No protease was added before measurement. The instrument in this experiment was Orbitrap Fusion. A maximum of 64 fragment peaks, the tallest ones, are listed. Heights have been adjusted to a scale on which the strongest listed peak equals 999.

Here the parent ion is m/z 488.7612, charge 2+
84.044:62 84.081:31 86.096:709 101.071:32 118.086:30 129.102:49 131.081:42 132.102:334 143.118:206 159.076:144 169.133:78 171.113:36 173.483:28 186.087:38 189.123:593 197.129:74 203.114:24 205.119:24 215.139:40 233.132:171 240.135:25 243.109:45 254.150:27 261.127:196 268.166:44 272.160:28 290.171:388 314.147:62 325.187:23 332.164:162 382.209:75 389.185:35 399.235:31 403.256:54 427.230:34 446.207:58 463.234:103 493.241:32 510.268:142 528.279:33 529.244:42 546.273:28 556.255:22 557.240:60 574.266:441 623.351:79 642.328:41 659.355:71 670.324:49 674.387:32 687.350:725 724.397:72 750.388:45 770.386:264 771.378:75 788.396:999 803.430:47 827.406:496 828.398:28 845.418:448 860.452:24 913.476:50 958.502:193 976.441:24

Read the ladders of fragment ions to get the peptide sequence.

Neutral mass 975.508 Da (precursor m/z 488.7612, 2+).

y ladder from the C-terminus, baseline water + proton = 19.018:
y1 132.102: +113.084 = L/I
y2 189.123: +57.021 = G
y3 290.171: +101.048 = T
y4 403.256: +113.085 = L/I
Last y ion to MH+: 573.26 = an unread stretch

Here is the b series, read from the N-terminus and starting from a proton (1.007):
b2 261.127: +260.120 = possibly L/I + M(+15.99), or P + Y
b3 332.164: +71.037 = A
b4 389.185: +57.021 = G
b5 446.207: +57.022 = G
b6 574.266: +128.059 = Q
b7 687.350: +113.084 = L/I
b8 788.396: +101.046 = T
b9 845.418: +57.022 = G
From the final b ion to the full peptide (MH+, water subtracted): 113.09 = L/I

From these steps alone: <gap 260.120>AGGQLTGL. Leu and Ile weigh the same, so both are written L.

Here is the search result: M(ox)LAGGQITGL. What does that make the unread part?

260.120 = M(ox)L (calculated 260.119)
Its calculated mass is 975.506 Da, and the precursor gives 975.508.

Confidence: near certain, 99%
Ion assignments: Q-17 immonium 84.044; L/I immonium 86.096; Q immonium 101.071; int(TG-28) 131.081; y1 132.102; int(TG) 159.076; y2-18 171.113; int(GQ) 186.087; y2 189.123; b2-64 197.129; int(IT) 215.139; a2 233.132; int(GGQ) 243.109; b2 261.127; b3-64 268.166; y3-18 272.160; y3 290.171; int(AGGQ) 314.147; b4-64 325.187; b3 332.164; b5-64 382.209; b4 389.185; y4 403.256; b5 446.207; b6-64 510.268; a6 546.273; b6-18 556.255; b6-17 557.240; b6 574.266; b7-64 623.351; a7 659.355; b7-17 670.324; b7 687.350; b8-64 724.397; b8-18 770.386; b8-17 771.378; b8 788.396; b9-18 827.406; b9-17 828.398; b9 845.418